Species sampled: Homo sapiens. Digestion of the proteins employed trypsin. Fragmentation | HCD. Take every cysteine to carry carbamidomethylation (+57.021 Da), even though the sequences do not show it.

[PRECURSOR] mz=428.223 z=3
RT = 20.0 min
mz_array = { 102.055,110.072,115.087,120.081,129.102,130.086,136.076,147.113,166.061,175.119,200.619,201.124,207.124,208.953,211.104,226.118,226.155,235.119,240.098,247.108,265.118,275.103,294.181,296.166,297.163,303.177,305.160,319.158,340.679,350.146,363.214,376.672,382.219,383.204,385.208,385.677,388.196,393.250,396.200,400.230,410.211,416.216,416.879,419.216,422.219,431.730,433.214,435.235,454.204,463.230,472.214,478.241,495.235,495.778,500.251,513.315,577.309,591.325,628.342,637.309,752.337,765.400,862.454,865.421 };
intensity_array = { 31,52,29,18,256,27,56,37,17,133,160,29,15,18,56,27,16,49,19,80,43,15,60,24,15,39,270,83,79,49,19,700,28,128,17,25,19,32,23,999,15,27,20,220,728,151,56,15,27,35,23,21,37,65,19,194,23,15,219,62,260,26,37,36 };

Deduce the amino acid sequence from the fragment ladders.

Precursor m/z 428.223, charge 3+, neutral mass 1281.647 Da.

From a start of water plus a proton (19.018), the y ions read from the C-terminal end:
y1 175.119: +156.101 = R
y2 303.177: +128.058 = Q
y3 400.230: +97.053 = P
y4 513.315: +113.085 = L/I
y5 628.342: +115.027 = D
y6 765.400: +137.058 = H
y7 862.454: +97.054 = P
From the end of the y ladder to the whole peptide (MH+): 420.20 = a stretch of undetermined residues

Partial sequence: [420.20 Da]PHDLPQR. L stands for leucine or isoleucine, which have the same mass.

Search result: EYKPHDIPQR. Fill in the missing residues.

- EYK: calculated 420.201, observed 420.20
The whole peptide comes to 1281.647 Da, against 1281.647 measured.

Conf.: high
Fragment annotation: 102.055 a1; 110.072 imm. H; 136.076 imm. Y; 175.119 y1; 200.619 y3^2; 207.124 int. PH-CO; 226.118 int. PQ; 226.155 int. KP; 235.119 int. PH; 265.118 a2; 275.103 b2-H2O; 303.177 y2; 319.158 b5-H2O^2; 350.146 int. PHD; 363.214 int. KPH; 376.672 b6-H2O^2; 382.219 y3-H2O; 383.204 y6^2; 385.208 y9^3; 385.677 b6^2; 400.230 y3; 422.219 precursor-H2O^3; 431.730 y7^2; 433.214 b7-H2O^2; 463.230 int. PHDI; 478.241 int. KPHD; 495.778 y8^2; 500.251 b4-H2O; 513.315 y4; 577.309 y9^2; 628.342 y5; 637.309 b5-H2O; 752.337 b6-H2O; 765.400 y6; 862.454 y7; 865.421 b7-H2O